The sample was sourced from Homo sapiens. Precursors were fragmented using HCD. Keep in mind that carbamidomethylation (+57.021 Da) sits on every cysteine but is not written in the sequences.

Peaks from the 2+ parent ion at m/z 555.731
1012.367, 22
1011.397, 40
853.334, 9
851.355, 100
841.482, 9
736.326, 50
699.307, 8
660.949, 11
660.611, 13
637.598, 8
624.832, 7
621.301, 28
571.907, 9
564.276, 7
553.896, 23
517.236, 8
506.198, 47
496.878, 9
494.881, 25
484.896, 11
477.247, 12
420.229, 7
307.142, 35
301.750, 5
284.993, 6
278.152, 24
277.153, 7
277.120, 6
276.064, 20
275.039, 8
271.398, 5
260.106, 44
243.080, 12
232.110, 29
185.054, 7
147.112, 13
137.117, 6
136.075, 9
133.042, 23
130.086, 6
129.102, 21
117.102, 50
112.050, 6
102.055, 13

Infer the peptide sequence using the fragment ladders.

For precursor m/z 555.731 and charge 2+: neutral mass 1109.447 Da.

Series: y; read from: C-terminus; start: water plus a proton (19.018):
y1 147.112: +128.094 = K
y2 307.142: +160.030 = C(+57.02)
y3 420.229: +113.087 = L/I
y4 477.247: +57.018 = G
y5 564.276: +87.029 = S
y6 621.301: +57.025 = G
y7 736.326: +115.025 = a gap consistent with D
y8 851.355: +115.029 = D
y9 1011.397: +160.042 = C(+57.02)
Last y ion to whole peptide (MH+): 99.06 = V

Result: VCD(115.025 Da)GSGLCK, incomplete where a mass is shown. L is written for L/I.

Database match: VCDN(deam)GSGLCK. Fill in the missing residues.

115.025 = N(deam) (calculated 115.027)
The whole peptide comes to 1109.448 Da, against 1109.447 measured.

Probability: 99%
Matched peaks:
mz,ion
851.355,y_8
736.326,y_7
506.198,y_9++
260.106,b_2
1011.397,y_9
307.142,y_2
232.110,a_2
621.301,y_6
133.042,imm. C(cam)
129.102,y_1-H2O
276.064,internal-CD
147.112,y_1
477.247,y_4
420.229,y_3
564.276,y_5
130.086,y_1-NH3